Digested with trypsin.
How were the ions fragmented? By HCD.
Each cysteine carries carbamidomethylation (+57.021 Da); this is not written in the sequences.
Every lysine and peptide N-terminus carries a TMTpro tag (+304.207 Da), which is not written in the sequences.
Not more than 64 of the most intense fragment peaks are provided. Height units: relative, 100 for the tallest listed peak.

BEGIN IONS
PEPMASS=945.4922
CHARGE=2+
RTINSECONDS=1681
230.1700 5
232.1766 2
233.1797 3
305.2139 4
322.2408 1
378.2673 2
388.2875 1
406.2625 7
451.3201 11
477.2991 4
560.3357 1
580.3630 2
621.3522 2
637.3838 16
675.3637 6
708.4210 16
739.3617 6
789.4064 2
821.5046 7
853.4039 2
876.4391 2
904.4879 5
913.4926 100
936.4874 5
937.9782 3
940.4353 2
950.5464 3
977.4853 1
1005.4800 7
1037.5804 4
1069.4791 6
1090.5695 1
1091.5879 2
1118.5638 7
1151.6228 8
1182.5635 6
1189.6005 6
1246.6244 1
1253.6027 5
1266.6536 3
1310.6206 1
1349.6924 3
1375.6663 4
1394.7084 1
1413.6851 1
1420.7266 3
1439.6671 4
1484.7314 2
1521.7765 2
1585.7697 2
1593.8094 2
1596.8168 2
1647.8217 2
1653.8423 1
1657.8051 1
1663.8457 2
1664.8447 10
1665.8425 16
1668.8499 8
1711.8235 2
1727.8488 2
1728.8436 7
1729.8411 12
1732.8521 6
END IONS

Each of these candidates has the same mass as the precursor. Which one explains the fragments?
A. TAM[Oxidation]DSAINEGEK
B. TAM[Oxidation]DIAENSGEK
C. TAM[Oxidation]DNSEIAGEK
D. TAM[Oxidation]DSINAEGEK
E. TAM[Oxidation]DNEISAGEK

Option C.

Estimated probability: 0.99
Assigned peaks:
m/z 451.3201: y1
m/z 580.3630: y2
m/z 637.3838: y3
m/z 708.4210: y4
m/z 821.5046: y5
m/z 950.5464: y6
m/z 1037.5804: y7
m/z 1151.6228: y8
m/z 1266.6536: y9
m/z 1413.6851: y10
m/z 1484.7314: y11
m/z 406.2625: b1
m/z 477.2991: b2
m/z 739.3617: b4
m/z 853.4039: b5
m/z 940.4353: b6
m/z 1069.4791: b7
m/z 1182.5635: b8
m/z 1253.6027: b9
m/z 1310.6206: b10
m/z 1439.6671: b11
m/z 1349.6924: y10-CH4SO
m/z 1420.7266: y11-CH4SO
m/z 560.3357: b3-CH4SO
m/z 675.3637: b4-CH4SO
m/z 789.4064: b5-CH4SO
m/z 876.4391: b6-CH4SO
m/z 1005.4800: b7-CH4SO
m/z 1118.5638: b8-CH4SO
m/z 1189.6005: b9-CH4SO
m/z 1246.6244: b10-CH4SO
m/z 1375.6663: b11-CH4SO
m/z 378.2673: a1
m/z 913.4926: prec-CH4SO^2
m/z 936.4874: prec-H2O^2
m/z 305.2139: intact tag